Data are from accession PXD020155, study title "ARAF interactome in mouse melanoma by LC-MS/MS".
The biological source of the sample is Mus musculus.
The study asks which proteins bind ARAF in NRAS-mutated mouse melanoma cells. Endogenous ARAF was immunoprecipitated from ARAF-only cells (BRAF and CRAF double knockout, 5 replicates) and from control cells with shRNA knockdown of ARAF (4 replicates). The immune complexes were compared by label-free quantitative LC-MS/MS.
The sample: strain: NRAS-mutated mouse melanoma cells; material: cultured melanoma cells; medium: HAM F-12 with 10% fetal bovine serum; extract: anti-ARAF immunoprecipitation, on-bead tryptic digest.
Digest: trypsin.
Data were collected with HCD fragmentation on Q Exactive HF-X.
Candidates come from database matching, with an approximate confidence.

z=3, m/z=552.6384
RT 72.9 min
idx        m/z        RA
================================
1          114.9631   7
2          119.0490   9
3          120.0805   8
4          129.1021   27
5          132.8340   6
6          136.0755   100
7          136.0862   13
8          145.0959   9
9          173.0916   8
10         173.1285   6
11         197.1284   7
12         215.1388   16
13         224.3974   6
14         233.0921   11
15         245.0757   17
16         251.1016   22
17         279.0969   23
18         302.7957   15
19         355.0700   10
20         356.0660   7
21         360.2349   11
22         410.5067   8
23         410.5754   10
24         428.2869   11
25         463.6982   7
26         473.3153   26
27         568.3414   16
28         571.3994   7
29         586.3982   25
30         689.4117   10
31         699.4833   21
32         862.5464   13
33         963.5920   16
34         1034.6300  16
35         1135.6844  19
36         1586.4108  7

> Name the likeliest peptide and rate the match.
YDEITATYLLLGRK (very high)

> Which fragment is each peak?
136.0755 = imm Y | 129.1021 = y1-H2O | 473.3153 = y4 | 586.3982 = y5 | 279.0969 = b2 | 251.1016 = a2 | 699.4833 = y6 | 1135.6844 = y10 | 245.0757 = DE internal | 568.3414 = y10++ | 963.5920 = y8 | 1034.6300 = y9 | 215.1388 = IT internal | 862.5464 = y7 | 360.2349 = y3 | 689.4117 = y12++ | 145.0959 = TA-CO internal | 173.0916 = TA internal | 197.1284 = IT-H2O internal

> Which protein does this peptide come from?
MAP/microtubule affinity-regulating kinase 3 (Mark3, Q03141), residues 354 to 367.

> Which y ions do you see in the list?
y3, y4, y5, y6, y7, y8, y9, y10 and y12.